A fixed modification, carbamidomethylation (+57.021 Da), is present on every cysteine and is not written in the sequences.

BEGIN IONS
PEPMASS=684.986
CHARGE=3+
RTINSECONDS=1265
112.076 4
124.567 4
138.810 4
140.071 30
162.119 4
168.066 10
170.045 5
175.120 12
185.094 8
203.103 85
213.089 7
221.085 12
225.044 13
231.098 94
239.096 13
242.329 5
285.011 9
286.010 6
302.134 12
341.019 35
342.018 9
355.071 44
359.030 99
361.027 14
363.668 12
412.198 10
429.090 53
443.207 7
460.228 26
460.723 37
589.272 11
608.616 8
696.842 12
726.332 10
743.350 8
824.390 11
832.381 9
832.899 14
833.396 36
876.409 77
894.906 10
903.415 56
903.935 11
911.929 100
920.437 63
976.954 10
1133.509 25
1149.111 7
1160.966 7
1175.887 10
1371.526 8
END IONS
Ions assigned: 911.929 = y17^2+, 231.098 = b2, 203.103 = a2, 876.409 = y16^2+, 920.437 = y8, 903.415 = y8-NH3, 460.723 = y8^2+, 460.228 = y4, 1133.509 = b11, 832.899 = y15^2+, 363.668 = y6^2+, 175.120 = y1, 302.134 = b3, 589.272 = y5, 412.198 = y7^2+, 726.332 = y6, 213.089 = b2-H2O
Interpretation: TEASGSESRVEPPHENGNR (99%)
Formula: C81H129N29O34
Calculated monoisotopic mass: 2051.9257 Da
Intensity explained: 55%
Backbone bonds with an ion: 9 of 18
Protein match: Serine/threonine-protein phosphatase 6 regulatory subunit 2 (PPP6R2, O75170)
Position in protein: 408-426
Order not shown by the fragments: T1-E2, G5-E11, N16-N18

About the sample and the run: The sample material stems from Homo sapiens. Digested with trypsin. Frag. method: HCD.